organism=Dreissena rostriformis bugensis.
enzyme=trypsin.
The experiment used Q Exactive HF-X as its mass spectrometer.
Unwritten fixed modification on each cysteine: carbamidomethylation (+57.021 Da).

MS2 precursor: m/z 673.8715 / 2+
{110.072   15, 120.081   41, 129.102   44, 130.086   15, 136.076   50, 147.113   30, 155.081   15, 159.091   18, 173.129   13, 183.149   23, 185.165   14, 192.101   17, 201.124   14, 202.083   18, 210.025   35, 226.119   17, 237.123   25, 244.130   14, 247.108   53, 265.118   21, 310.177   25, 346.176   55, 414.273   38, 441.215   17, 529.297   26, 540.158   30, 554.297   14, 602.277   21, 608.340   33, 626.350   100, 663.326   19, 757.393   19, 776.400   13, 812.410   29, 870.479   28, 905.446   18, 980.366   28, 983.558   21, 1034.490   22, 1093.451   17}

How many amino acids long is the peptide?
12 residues.

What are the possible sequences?
YTVILMPN(+0.98)GPLK [99%]

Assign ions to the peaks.
m/z 129.102: y1-18
m/z 130.086: y1-17
m/z 136.076: imm. Y
m/z 147.113: y1
m/z 155.081: internal GP
m/z 173.129: internal TV-28
m/z 201.124: internal TV
m/z 237.123: a2
m/z 247.108: b2-18
m/z 265.118: b2
m/z 346.176: b3-18
m/z 414.273: y4
m/z 529.297: y5
m/z 626.350: y6
m/z 757.393: y7
m/z 870.479: y8
m/z 983.558: y9

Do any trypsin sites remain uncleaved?
No missed sites.